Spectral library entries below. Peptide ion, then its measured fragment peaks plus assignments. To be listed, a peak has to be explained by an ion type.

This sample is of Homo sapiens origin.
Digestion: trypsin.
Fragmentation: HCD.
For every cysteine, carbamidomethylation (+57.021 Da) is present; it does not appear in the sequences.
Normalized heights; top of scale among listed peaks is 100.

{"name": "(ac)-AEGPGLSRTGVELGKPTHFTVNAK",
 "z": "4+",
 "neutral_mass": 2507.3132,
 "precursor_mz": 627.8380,
 "mass_to_charge": [1124.603,1014.536,816.443,799.429,799.095,790.440,756.081,737.073,721.387,704.722,685.721,679.375,656.873,648.359,648.023,623.836,623.583,623.328,600.327,567.564,567.313,553.308,553.056,507.771,332.192,300.118,243.097,225.087,218.149,215.102,186.123,147.115,110.074],
 "ab": [4,28,4,35,18,8,100,29,5,21,6,6,4,11,8,5,6,3,4,6,8,21,15,15,7,13,29,9,7,59,12,11,4],
 "assignment": ["y10-H2O","y9","y7","y15++","y23+++","y15-H2O++","y22+++","y21+++","y13++","y20+++","y19+++","y6","y12++","y12-NH3++","y18+++","parent-NH3++++ M+1","parent-NH3++++","parent-H2O++++","y11++","y22++++ M+1","y22++++","y21++++ M+1","y21++++","y9++","y3","b3","b2","b2-H2O","y2","a2","internal-GK","y1","immonium H"]}
Match probability: 99%